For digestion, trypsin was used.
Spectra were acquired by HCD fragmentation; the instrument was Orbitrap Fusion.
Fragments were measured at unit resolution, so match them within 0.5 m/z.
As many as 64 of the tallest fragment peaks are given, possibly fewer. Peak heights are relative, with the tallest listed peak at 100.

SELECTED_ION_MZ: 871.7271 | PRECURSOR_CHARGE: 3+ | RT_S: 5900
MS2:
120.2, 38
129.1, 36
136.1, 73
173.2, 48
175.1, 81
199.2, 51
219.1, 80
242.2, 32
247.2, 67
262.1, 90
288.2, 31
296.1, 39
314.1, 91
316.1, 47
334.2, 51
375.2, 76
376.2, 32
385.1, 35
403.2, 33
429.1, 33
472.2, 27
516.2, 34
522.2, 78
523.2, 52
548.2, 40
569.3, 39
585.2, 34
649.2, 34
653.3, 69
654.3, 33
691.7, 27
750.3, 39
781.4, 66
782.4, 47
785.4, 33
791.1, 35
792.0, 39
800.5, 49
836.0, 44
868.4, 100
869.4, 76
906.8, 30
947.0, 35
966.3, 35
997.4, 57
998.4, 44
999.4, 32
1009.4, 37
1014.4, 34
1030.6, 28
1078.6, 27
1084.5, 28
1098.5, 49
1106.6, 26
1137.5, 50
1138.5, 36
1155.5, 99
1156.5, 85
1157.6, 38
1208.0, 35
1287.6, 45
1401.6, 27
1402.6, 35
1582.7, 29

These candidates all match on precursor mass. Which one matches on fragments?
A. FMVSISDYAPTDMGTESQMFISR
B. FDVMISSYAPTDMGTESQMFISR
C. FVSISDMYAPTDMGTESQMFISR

Answer: C

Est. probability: 99%
Marked peaks:
imm Y	136.1
y1	175.1
a2	219.1
b2	247.2
y2	262.1
b3-H2O	316.1
b3	334.2
y3	375.2
b8^2	472.2
y4	522.2
b6	649.2
y5	653.3
y5 iso1	654.3
y6	781.4
y14^2	800.5
y15^2	836.0
y7	868.4
y8	997.4
y8 iso1	998.4
b9	1014.4
y19^2	1084.5
y9	1098.5
y10	1155.5
y10 iso1	1156.5
y12	1401.6
y14-NH3	1582.7